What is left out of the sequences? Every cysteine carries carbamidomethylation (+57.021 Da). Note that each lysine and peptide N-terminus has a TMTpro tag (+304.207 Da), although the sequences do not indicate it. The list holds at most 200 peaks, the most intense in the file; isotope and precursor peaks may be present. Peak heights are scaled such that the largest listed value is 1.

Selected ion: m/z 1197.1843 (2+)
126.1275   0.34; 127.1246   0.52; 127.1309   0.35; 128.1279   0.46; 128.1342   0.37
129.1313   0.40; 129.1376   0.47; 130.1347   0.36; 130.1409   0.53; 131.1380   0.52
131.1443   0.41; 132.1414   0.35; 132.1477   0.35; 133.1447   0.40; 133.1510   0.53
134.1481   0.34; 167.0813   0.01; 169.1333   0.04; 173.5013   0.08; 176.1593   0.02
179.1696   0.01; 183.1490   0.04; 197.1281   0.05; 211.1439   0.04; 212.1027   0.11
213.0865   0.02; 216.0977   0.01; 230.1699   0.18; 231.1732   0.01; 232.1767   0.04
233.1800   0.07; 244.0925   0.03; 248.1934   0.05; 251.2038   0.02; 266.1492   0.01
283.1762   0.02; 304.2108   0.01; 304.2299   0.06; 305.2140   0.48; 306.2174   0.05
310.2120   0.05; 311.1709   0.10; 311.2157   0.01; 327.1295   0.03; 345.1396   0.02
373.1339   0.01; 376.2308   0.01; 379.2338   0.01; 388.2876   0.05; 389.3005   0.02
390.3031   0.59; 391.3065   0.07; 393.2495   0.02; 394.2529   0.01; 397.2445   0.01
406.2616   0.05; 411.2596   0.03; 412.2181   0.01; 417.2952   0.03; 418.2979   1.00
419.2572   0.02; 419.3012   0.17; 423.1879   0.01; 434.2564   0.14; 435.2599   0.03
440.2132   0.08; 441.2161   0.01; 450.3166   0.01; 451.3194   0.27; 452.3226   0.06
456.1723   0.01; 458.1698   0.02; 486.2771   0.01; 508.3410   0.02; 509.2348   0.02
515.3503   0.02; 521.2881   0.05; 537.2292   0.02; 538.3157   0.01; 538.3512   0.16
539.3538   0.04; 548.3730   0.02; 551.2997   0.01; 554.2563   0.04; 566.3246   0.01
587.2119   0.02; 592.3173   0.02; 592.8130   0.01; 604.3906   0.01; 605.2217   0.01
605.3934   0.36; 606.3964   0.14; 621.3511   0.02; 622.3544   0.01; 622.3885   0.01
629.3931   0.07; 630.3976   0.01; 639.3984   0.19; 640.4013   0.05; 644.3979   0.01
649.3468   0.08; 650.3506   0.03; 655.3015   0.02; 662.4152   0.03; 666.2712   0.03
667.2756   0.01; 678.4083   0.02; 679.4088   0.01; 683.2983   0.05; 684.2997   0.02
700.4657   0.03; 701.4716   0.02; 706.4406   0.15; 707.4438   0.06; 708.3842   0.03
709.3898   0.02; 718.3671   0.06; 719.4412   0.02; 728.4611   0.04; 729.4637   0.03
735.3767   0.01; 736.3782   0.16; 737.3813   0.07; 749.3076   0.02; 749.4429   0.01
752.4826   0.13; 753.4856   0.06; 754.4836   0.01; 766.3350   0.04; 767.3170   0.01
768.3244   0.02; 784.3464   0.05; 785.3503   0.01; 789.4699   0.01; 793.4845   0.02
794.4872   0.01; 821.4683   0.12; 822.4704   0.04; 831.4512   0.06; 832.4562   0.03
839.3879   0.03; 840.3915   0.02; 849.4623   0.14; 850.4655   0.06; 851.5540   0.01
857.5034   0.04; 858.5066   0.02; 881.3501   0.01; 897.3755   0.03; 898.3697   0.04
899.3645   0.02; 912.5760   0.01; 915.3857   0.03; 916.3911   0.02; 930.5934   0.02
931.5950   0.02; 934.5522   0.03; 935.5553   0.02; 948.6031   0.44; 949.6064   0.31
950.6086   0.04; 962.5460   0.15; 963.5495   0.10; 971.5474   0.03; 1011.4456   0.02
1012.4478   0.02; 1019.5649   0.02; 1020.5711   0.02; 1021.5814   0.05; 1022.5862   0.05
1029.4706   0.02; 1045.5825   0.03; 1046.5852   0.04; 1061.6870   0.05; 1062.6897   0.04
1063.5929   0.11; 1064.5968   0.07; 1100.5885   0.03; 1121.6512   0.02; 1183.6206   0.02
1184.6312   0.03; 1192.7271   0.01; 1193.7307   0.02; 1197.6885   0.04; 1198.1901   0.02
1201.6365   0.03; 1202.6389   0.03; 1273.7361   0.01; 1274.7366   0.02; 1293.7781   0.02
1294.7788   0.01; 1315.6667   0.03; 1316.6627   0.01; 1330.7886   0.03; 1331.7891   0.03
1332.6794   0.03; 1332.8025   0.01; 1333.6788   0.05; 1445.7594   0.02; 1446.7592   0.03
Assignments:
mz,ion
451.3194,y1
538.3512,y2
639.3984,y3
752.4826,y4
851.5540,y5
948.6031,y6
1061.6870,y7
1192.7271,y8
1293.7781,y9
418.2979,b1
515.3503,b2
629.3931,b3
728.4611,b4
857.5034,b5
971.5474,b6
1100.5885,b7
1201.6365,b8
1332.6794,b9
1445.7594,b10
930.5934,y6-H2O
1183.6206,b8-H2O
390.3031,a1
700.4657,a4
169.1333,internal PV-CO
183.1490,internal IP-CO
197.1281,internal PV
211.1439,internal IP
212.1027,internal PN
216.0977,internal EN-CO
244.0925,internal EN
310.2120,internal IPV
311.1709,internal PNV
327.1295,internal NET-H2O
345.1396,internal NET
373.1339,internal ENE
411.2596,internal PVLT
440.2132,internal PNVE
554.2563,internal PNVEN
683.2983,internal PNVENE
305.2140,cleaved tag
126.1275,reporter
127.1246,reporter
127.1309,reporter
128.1279,reporter
128.1342,reporter
129.1313,reporter
129.1376,reporter
130.1347,reporter
130.1409,reporter
131.1380,reporter
131.1443,reporter
132.1414,reporter
132.1477,reporter
133.1447,reporter
133.1510,reporter
134.1481,reporter
306.2174,cleaved tag iso1
311.2157,internal IPV iso1
391.3065,a1 iso1
419.3012,b1 iso1
441.2161,internal PNVE iso1
452.3226,y1 iso1
539.3538,y2 iso1
630.3976,b3 iso1
640.4013,y3 iso1
684.2997,internal PNVENE iso1
701.4716,a4 iso1
729.4637,b4 iso1
753.4856,y4 iso1
754.4836,y4 iso2
858.5066,b5 iso1
949.6064,y6 iso1
950.6086,y6 iso2
1062.6897,y7 iso1
1193.7307,y8 iso1
1202.6389,b8 iso1
1294.7788,y9 iso1
1333.6788,b9 iso1
Possible sequences:
1. IPNVENETMIPVLTSK, probability 99%
Formula: C94[13C]14H183N21[15N]4O32S
Theoretical neutral mass: 2392.3533 Da
Backbone bonds with an ion: 15 of 15
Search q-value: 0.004
Source protein: Calcium-transporting ATPase type 2C member 1 (Atp2c1, Q64566)
Location: 9-24
Organism: Rattus norvegicus

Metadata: Material from Rattus norvegicus was analysed. Sample details: material: whole brain. The proteins had been digested by trypsin. Instrument and fragmentation method: Orbitrap Fusion, HCD.